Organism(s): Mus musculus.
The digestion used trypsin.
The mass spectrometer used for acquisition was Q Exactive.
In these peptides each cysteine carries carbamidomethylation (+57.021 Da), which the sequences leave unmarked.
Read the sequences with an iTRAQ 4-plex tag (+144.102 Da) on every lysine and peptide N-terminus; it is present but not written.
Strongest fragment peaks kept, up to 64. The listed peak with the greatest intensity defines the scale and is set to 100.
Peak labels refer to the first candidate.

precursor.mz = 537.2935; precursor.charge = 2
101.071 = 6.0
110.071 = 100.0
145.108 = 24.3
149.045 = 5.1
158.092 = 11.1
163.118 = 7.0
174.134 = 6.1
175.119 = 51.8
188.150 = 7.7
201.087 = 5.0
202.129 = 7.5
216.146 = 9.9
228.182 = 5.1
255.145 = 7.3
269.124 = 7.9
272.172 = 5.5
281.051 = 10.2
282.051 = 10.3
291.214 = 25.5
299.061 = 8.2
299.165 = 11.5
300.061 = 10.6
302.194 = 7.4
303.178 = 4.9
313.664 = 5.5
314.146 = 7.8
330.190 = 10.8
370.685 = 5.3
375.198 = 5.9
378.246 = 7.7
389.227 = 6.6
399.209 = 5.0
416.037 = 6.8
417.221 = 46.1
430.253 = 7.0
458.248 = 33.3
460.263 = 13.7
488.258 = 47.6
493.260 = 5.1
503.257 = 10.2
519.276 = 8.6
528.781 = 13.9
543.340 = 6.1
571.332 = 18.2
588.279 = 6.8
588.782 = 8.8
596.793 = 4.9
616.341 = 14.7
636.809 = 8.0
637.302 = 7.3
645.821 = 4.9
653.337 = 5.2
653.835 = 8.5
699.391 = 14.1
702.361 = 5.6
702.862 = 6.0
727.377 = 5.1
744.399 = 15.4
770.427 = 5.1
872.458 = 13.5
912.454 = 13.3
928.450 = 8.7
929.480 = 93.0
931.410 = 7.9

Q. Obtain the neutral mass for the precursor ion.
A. It comes to 1072.572 Da, via (m/z − 1.00728) × 2.

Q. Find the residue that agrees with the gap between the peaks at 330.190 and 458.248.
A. Taking the difference yields 128.058, in agreement with glutamine (Q), residue mass 128.059.

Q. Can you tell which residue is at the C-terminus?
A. Arginine, R.

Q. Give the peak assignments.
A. Q immonium = 101.071 | whole tag = 145.108 | y1-NH3 = 158.092 | a1 = 174.134 | y1 = 175.119 | b1 = 202.129 | a2 = 302.194 | b2 = 330.190 | y3 = 375.198 | a3 = 430.253 | b3 = 458.248 | y4 = 503.257 | precursor-NH3(2+) = 528.781 | a4 = 543.340 | b4 = 571.332 | y5 = 616.341 | b5 = 699.391 | y6-NH3 = 727.377 | y6 = 744.399 | b6 = 770.427 | y7 = 872.458

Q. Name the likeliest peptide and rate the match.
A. GQQLQAER
Confidence: 99%

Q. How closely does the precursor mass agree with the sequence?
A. The mass error is -2.1 ppm, as the calculated m/z is 537.2946.

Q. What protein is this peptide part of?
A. Myosin-11 (Myh11, Q69ZX3), residues 950 to 957.

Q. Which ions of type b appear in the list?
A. b1, b2, b3, b4, b5 and b6.